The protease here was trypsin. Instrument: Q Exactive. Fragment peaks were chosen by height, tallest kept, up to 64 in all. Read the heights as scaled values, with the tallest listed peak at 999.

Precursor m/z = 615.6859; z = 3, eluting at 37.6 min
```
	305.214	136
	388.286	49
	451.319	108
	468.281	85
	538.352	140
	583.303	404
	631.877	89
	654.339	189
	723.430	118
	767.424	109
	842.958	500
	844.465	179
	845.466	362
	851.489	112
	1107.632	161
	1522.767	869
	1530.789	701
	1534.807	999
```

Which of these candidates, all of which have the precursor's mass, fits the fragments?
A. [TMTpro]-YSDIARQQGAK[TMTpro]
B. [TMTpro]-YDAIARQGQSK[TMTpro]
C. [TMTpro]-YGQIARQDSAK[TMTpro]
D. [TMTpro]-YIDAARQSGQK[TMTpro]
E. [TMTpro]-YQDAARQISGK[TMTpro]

Answer: B
Per candidate, the matched b and y ions number 2 for A, 9 for B, 2 for C, 5 for D and 2 for E.

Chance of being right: 99%
Annotation: 305.214 [intact tag], 451.319 [y1], 468.281 [b1], 538.352 [y2], 583.303 [b2], 631.877 [y9²⁺], 654.339 [b3], 723.430 [y4], 767.424 [b4], 851.489 [y5]